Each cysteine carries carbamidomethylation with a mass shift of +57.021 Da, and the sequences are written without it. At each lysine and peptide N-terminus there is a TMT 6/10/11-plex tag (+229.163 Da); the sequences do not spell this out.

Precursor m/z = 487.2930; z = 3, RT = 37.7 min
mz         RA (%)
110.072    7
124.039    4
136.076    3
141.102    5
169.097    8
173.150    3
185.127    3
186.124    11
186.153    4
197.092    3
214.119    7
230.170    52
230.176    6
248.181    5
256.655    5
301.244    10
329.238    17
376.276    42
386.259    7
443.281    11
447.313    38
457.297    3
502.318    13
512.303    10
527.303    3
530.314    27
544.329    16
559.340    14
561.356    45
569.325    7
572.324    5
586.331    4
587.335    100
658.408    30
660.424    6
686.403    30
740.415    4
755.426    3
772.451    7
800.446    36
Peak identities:
376.28 y1
447.31 y2
561.36 y3
660.42 y4
329.24 b1
386.26 b2
443.28 b3
530.31 b4
587.34 b5
686.40 b6
800.45 b7
544.33 y3-NH3
512.30 b4-H2O
569.33 b5-H2O
301.24 a1
502.32 a4
559.34 a5
658.41 a6
772.45 a7
186.12 internal-VN-CO
214.12 internal-VN
230.17 tag ion
Call: VGGSGVNVNAK
ID confidence: high
Runners-up: nothing close
Theoretical neutral mass: 1458.8560 Da
Intensity explained: 87%
Bonds covered: 10 of 10
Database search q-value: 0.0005
Observed mass: 1458.857 Da
Residues whose order the peaks leave open: none

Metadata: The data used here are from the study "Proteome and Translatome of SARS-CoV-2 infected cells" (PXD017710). Sample origin: Homo sapiens. Conditions of this sample: run type: fraction series; material: cells; fraction: 5. Peptides were produced with trypsin as the protease. Instrument used: Q Exactive HF. Fragmentation used: HCD.